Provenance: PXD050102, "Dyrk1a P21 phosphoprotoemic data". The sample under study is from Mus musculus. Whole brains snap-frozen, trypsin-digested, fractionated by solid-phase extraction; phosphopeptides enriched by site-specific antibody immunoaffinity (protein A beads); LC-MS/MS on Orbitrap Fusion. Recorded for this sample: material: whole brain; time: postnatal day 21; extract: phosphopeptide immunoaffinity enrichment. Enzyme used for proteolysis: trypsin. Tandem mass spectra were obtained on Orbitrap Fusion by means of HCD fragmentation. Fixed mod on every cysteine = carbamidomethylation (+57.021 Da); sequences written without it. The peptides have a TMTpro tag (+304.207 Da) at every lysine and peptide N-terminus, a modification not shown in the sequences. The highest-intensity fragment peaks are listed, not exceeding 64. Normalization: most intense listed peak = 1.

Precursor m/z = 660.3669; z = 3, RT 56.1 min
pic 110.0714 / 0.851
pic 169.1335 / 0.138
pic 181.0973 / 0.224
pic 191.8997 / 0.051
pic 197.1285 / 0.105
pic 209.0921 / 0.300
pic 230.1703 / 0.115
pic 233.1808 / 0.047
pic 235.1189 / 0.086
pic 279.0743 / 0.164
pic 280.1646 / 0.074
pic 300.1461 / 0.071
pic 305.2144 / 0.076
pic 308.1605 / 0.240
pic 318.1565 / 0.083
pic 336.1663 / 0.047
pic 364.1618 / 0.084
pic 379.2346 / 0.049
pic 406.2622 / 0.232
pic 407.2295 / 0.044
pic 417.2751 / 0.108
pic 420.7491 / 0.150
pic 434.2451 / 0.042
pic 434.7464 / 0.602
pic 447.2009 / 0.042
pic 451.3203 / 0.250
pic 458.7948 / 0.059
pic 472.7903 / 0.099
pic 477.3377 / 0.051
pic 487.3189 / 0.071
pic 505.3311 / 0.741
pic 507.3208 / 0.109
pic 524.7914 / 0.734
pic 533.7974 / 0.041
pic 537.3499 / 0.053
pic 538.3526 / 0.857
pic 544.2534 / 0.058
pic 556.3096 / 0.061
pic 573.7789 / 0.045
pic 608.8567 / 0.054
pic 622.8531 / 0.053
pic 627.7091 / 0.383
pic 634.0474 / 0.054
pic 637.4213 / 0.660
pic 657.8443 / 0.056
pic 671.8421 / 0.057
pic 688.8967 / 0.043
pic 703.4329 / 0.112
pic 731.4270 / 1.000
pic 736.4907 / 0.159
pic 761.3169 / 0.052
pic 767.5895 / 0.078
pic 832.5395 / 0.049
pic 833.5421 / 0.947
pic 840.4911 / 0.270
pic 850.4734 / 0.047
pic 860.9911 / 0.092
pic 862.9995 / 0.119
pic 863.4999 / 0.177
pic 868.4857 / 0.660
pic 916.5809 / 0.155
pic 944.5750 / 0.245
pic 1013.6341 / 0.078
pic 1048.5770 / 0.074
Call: TVPEHPT[+79.9663]PVVSK
Probability: 99%
Competing matches: none found
Modifications: phosphorylation on T7
Chemical formula: C74[13C]14H146N17[15N]4O27P
Mass error: +0.1 ppm
Matched intensity: 78%
Cleavages seen: 9 of 11
Protein match: Inward rectifier potassium channel 13 (Kcnj13, P86046)
Species: Mus musculus
Annotation:
110.0714: H immonium
169.1335: internal VP-28
197.1285: internal VP
235.1189: internal HP
279.0743: internal PT[+79.9663]
305.2144: tag ion
364.1618: internal PEH
406.2622: b(1)
417.2751: y(5)^2+
434.7464: b(5)^2+
451.3203: y(1)
458.7948: y(6)-98^2+
477.3377: a(2)
487.3189: b(2)-18
505.3311: b(2)
507.3208: y(7)-98^2+
524.7914: b(7)-98^2+
538.3526: y(2)
556.3096: y(7)^2+
573.7789: b(7)^2+
622.8531: b(9)-98^2+
627.7091: precursor-98^3+
637.4213: y(3)
671.8421: b(9)^2+
688.8967: y(10)-98^2+
703.4329: a(4)
731.4270: b(4)
736.4907: y(4)
833.5421: y(5)
840.4911: a(5)
850.4734: b(5)-18
868.4857: b(5)
916.5809: y(6)-98
1013.6341: y(7)-98
1048.5770: b(7)-98